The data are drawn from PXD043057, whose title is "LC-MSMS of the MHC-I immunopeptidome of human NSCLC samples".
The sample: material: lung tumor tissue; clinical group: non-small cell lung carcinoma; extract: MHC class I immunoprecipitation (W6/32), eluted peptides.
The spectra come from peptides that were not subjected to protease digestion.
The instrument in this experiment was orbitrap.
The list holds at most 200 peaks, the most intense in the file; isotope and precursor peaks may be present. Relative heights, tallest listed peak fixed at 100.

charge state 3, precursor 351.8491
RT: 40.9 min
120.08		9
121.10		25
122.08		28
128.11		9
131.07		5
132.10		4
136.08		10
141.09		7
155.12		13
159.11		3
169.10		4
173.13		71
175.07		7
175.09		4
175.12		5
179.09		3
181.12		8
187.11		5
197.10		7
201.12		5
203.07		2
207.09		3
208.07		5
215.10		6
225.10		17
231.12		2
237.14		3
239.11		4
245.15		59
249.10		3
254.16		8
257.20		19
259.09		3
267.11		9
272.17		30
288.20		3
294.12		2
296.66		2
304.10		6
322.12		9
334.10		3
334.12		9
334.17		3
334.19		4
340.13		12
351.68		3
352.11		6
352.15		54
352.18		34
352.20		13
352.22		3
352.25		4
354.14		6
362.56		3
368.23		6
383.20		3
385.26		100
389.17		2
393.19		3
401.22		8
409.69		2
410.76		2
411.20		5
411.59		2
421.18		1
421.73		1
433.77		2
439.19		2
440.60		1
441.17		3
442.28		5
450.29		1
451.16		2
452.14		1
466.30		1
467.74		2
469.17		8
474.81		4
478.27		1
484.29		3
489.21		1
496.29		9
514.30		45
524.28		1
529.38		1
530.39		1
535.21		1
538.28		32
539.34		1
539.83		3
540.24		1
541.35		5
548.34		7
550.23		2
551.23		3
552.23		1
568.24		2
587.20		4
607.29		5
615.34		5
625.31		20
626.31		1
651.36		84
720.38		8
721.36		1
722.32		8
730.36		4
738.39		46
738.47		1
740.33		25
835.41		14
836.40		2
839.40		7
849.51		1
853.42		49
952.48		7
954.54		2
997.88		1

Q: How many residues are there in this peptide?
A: 9 residues in total.

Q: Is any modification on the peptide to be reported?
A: Modifications to report: none.

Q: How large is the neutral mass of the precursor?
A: 1052.525 Da, obtained as 3 × (m/z − 1.00728).

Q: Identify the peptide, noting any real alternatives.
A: TVDSHEPRL, confident, 99%

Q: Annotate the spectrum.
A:
* 132.10 = y1
* 173.13 = a2
* 175.07 = int(DS-28)
* 187.11 = int(VD-28)
* 197.10 = int(SH-28)
* 201.12 = b2
* 203.07 = int(DS)
* 207.09 = int(SH-18)
* 215.10 = int(VD)
* 225.10 = int(SH)
* 239.11 = int(HE-28)
* 249.10 = int(HE-18)
* 254.16 = int(PR)
* 267.11 = int(HE)
* 288.20 = y2
* 322.12 = int(DSH-18)
* 340.13 = int(DSH)
* 354.14 = int(SHE)
* 368.23 = y3-17
* 383.20 = int(EPR)
* 385.26 = y3
* 439.19 = int(VDSH)
* 467.74 = y8-18^2
* 469.17 = int(DSHE)
* 496.29 = y4-18
* 514.30 = y4
* 540.24 = b5
* 651.36 = y5
* 720.38 = y6-18
* 721.36 = y6-17
* 738.39 = y6
* 835.41 = y7-18
* 853.42 = y7
* 952.48 = y8